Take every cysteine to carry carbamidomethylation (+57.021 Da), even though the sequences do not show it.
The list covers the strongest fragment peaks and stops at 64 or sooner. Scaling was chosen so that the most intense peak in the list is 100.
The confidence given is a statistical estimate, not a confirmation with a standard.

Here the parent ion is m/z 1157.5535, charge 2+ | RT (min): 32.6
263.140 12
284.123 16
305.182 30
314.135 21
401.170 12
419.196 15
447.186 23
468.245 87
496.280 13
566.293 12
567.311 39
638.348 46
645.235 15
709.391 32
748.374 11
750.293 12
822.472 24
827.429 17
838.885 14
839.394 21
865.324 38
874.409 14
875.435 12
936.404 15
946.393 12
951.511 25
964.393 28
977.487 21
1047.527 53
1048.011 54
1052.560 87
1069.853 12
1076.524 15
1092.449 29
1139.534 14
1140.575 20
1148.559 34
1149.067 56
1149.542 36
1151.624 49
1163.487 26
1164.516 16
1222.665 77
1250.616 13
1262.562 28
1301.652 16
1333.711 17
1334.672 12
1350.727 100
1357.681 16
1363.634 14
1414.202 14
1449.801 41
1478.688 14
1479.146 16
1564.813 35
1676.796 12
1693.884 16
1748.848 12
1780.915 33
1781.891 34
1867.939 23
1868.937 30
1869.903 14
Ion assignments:
- 305.182: y3+
- 468.245: y4+
- 567.311: y5+
- 638.348: y6+
- 709.391: y7+
- 822.472: y8+
- 951.511: y9+
- 1052.560: y10+
- 1151.624: y11+
- 1222.665: y12+
- 1350.727: y13+
- 1449.801: y14+
- 1564.813: y15+
- 1693.884: y16+
- 1780.915: y17+
- 1867.939: y18+
- 1047.527: y20++
- 447.186: b4+
- 750.293: b7+
- 865.324: b8+
- 964.393: b9+
- 1092.449: b10+
- 1163.487: b11+
- 1262.562: b12+
- 1676.796: b16+
- 1333.711: y13-NH3+
- 946.393: b9-H2O+
- 419.196: a4+
- 1148.559: parent-H2O++
- 1149.067: parent-NH3++
- 263.140: int. VY
- 284.123: int. GPE
- 314.135: int. PES
- 401.170: int. PESS
- 645.235: int. PESSED
- 1868.937: y18+ iso1
Possible peptides:
- YGPESSEDVQAVTELAAVYSAK (99%)
Molecular formula: C101H156N24O38; Calculated mass: 2313.1012 Da; Share of listed intensity explained: 72%; Bonds covered: 17 of 21; Protein's organism: Myxococcus xanthus; Neutral mass: 2313.092 Da; Order not fixed by the main ion series: Y1-G2, P3-E4, S20-K22

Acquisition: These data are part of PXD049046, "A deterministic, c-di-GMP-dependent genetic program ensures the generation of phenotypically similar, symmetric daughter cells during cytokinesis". Organism(s): Myxococcus xanthus. The sample: material: cells; treatment: biotin 100 µM and cephalexin 35 µg/ml; time: 4 h; medium: 1% CTT liquid medium; extract: streptavidin enrichment of biotinylated proteins, on-bead tryptic digest. The proteins underwent trypsin digestion. Instrument and fragmentation method: Orbitrap Exploris 480, HCD.